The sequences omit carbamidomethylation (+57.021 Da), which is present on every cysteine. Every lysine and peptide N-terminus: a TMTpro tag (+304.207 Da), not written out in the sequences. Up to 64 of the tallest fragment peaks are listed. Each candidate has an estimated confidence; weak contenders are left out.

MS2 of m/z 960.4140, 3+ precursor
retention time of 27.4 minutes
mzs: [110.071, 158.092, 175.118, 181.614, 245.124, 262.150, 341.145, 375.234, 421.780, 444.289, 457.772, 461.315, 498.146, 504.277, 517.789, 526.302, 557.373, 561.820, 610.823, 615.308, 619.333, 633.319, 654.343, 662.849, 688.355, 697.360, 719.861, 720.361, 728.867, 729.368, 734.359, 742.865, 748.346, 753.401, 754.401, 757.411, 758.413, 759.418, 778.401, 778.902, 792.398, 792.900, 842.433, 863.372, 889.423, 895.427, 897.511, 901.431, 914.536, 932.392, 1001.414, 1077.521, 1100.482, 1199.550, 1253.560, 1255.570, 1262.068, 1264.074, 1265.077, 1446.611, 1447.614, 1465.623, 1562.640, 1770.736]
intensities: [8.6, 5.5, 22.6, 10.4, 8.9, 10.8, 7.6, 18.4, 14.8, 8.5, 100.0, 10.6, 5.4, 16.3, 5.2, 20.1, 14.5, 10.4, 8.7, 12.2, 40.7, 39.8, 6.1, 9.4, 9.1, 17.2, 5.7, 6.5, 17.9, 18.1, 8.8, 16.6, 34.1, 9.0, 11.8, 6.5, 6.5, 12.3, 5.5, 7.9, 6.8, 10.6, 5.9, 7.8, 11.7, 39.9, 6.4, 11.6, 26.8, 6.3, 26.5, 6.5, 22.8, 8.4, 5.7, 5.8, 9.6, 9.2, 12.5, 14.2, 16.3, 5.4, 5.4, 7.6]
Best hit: RLPQDHADSCVVS(ph)S(ph)DDEELSR
P(correct): 0.99
Formula: C104[13C]7H182N32[15N]2O49P2S
Monoisotopic mass: 2878.2166 Da
Precursor error: +1.2 ppm
Bond coverage: 15 of 20
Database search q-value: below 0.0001
Protein's organism: Homo sapiens
Stretches of unproven order: L2-D5, V12-S14
Annotated peaks: 457.772 (b5++), 619.333 (b8++), 633.319 (y5+), 748.346 (y6+), 914.536 (b5+), 175.118 (y1+), 526.302 (b6++), 375.234 (y3+), 742.865 (b10++), 504.277 (y4+), 557.373 (b2-NH3+), 615.308 (y5-H2O+), 262.150 (y2+), 461.315 (b1+), 792.900 (b11++ iso1), 561.820 (b7++), 662.849 (b9++), 245.124 (y2-NH3+), 610.823 (b8-NH3++), 110.071 (H immonium), 863.372 (y7+), 341.145 (internal PQD), 792.398 (b11++), 897.511 (b5-NH3+), 932.392 (y8-H3PO4+), 158.092 (y1-NH3+), 517.789 (b6-NH3++)

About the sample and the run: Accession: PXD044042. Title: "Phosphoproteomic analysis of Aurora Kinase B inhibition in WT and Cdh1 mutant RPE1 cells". Source species: Homo sapiens. Recorded for this sample: strain: RPE1; material: cells; tmt mix: wild type and Cdh1 mutant, barasertib and untreated. Digested with trypsin. Fragmentation was carried out by HCD, with Orbitrap Eclipse as the instrument.